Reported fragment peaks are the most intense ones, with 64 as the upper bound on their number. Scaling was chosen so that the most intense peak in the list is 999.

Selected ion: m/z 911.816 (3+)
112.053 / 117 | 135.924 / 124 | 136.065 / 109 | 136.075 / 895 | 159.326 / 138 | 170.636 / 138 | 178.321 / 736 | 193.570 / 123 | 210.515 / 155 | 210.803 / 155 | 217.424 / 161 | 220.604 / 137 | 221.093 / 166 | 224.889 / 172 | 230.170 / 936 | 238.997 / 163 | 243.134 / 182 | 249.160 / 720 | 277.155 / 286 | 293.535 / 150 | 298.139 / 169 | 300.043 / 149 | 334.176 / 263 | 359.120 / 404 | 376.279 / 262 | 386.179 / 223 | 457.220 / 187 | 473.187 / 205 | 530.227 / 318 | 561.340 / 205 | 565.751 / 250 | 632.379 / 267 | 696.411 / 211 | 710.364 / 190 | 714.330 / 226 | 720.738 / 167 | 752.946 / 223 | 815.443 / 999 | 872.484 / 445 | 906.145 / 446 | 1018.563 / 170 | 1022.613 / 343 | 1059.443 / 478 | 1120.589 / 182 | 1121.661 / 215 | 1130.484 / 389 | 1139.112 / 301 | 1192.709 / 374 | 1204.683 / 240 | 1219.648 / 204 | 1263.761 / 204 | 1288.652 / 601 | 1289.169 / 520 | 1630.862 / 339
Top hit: NRDAPEGGFDAVLQAAVC(cam)K(tmt)EK(tmt)
Match confidence: very high, 99%
Share of listed intensity explained: 37% | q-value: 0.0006 | Protein: Integrin beta-5 (ITGB5, P18084) | Position in protein: 242-262 | Observed mass: 2732.426 Da | Order taken from the database: N1-D3, P5-D10, C18-E20
Ions assigned: 230.170 = whole tag | 1059.443 = b10 | 906.145 = precursor-17^3+ | 1130.484 = b11 | 1192.709 = y6 | 1022.613 = y4 | 530.227 = b10^2+ | 1139.112 = y17^2+ | 632.379 = y7^2+ | 376.279 = y1 | 565.751 = b11^2+ | 386.179 = b3 | 752.946 = y9^2+ | 1121.661 = y5 | 696.411 = y8^2+ | 561.340 = y5^2+ | 1263.761 = y7 | 457.220 = b4 | 298.139 = APE internal

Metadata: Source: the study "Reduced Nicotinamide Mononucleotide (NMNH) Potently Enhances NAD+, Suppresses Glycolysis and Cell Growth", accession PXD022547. The sample originates from Homo sapiens. Sample details: material: cultured cells. Proteolysis was carried out with trypsin. Tandem mass spectra were obtained on Orbitrap Fusion Lumos by means of HCD fragmentation.